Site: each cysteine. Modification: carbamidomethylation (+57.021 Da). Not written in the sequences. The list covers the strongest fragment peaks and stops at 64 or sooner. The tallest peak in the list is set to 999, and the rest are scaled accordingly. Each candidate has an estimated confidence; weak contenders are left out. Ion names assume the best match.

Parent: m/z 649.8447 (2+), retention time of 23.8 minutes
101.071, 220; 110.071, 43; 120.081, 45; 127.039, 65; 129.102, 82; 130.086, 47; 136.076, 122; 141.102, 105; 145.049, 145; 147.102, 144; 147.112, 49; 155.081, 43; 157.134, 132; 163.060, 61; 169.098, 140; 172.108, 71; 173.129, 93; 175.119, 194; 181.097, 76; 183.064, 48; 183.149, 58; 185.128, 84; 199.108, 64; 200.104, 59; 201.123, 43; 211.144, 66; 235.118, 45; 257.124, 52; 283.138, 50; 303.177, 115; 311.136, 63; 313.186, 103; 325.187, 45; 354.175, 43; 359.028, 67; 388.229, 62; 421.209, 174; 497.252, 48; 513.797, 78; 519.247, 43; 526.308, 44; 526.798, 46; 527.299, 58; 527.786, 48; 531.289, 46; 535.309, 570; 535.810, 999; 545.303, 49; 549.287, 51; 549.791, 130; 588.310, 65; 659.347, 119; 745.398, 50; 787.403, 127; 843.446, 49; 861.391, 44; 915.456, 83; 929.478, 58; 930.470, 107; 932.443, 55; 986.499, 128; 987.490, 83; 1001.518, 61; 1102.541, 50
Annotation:
175.119: y1
388.229: y4
588.310: y6
659.347: y7
787.403: y8
915.456: y9
986.499: y10
185.128: b2
313.186: b3
157.134: a2
101.071: immonium Q
Ranked matches:
1. ALQAQQAAEAAAR [0.99]
Monoisotopic mass: 1297.6739 Da | Intensity explained: 21% | Backbone bonds with an ion: 8 of 12 | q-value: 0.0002 | From protein: Peptidase S9 prolyl oligopeptidase catalytic domain-containing protein (CHLRE_16g676500v5, A0A2K3CVC6) | Neutral mass: 1297.675 Da | Residues whose order the peaks leave open: A1-L2, A8-E9

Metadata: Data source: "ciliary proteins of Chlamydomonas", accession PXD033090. Taxon: Chlamydomonas reinhardtii. Proteolysis was carried out with trypsin. Which instrument and fragmentation? Q Exactive HF and HCD.